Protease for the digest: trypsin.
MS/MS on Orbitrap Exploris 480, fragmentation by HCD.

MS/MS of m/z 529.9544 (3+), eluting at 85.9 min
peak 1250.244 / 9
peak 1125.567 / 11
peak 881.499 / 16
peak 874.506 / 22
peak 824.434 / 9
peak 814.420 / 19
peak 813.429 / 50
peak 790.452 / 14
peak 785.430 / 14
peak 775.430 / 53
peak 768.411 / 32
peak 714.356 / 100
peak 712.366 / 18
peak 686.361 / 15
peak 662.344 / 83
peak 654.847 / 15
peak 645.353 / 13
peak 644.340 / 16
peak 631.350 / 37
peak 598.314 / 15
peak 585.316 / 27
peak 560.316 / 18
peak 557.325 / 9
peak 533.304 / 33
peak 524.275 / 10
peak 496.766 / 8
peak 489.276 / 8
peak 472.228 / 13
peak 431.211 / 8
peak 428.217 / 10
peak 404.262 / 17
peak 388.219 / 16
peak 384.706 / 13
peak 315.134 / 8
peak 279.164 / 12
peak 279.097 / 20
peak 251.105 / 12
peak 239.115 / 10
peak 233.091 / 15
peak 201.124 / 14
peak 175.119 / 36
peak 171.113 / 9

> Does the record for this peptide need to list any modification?
No, none.

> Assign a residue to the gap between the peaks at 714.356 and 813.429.
The spacing of 99.073 matches valine (V), whose residue mass is 99.068.

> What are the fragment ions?
175.119 is y1+ +R, 404.262 is y3+ +TK, 533.304 is y4+ +E, 662.344 is y5+ +E, 775.430 is y6+ +L, 388.219 is y6++, 874.506 is y7+ +V, 472.228 is b3+ +REW, 585.316 is b4+ +L, 714.356 is b5+ +E, 813.429 is b6+ +V, 644.340 is y5-H2O+, 686.361 is a5+, 785.430 is a6+, 524.275 is precursor-NH3+++

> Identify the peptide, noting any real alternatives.
REWLEVLEETKR, probability 99%